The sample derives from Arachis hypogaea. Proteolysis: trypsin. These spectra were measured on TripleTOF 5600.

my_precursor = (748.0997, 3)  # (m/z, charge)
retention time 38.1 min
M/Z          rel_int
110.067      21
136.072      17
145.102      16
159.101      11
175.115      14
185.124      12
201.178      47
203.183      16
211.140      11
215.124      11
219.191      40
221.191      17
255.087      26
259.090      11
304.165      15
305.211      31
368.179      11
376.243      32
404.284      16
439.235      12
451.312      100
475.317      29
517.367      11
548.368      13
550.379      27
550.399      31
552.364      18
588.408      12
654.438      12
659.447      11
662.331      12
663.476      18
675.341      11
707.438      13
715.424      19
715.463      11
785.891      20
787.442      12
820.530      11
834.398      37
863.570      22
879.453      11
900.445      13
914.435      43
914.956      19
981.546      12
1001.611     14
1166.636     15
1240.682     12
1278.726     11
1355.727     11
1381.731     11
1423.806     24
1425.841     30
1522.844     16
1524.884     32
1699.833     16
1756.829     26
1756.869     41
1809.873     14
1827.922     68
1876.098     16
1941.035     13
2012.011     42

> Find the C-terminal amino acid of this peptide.
Lysine, K.

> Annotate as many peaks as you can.
y1 +K(itraq8) (451.312), y2 +T (552.364), y3 +Y (715.424), y5 +EH (981.546), y9 (1355.727), b1 +(itraq8)-A (376.243), b2 +V (475.317), b3 +I (588.408), b4 +A (659.447), b8 (1001.611), whole tag (305.211)

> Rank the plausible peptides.
* (itraq8)-AVIALDGGLFEHYTK(itraq8) 0.99